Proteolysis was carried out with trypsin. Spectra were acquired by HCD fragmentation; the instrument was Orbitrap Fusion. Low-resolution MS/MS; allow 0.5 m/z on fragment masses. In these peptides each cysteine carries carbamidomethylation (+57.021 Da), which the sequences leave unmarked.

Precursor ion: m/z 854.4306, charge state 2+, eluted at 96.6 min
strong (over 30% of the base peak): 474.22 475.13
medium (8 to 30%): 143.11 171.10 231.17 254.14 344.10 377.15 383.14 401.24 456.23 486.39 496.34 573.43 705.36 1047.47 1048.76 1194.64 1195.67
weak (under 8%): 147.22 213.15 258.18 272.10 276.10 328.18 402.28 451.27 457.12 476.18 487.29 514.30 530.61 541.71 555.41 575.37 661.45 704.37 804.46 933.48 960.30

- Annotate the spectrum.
  143.11: a2
147.22: y1
171.10: b2
254.14: b3-H2O
258.18: y2-H2O
272.10: b3
276.10: y2
377.15: y3
383.14: b4-H2O
401.24: b4
456.23: y4-H2O
474.22: y4
475.13: y4 M+1
486.39: a5
496.34: b5-H2O
514.30: b5
555.41: y5-H2O
573.43: y5
661.45: b6
704.37: y6
1047.47: y9
1194.64: y10

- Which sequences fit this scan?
  GLTELFDEVMVPTEK
Confidence: high

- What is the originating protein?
  Transcription termination/antitermination protein NusG (nusG, A0A1S1P0P0), residues 30 to 44.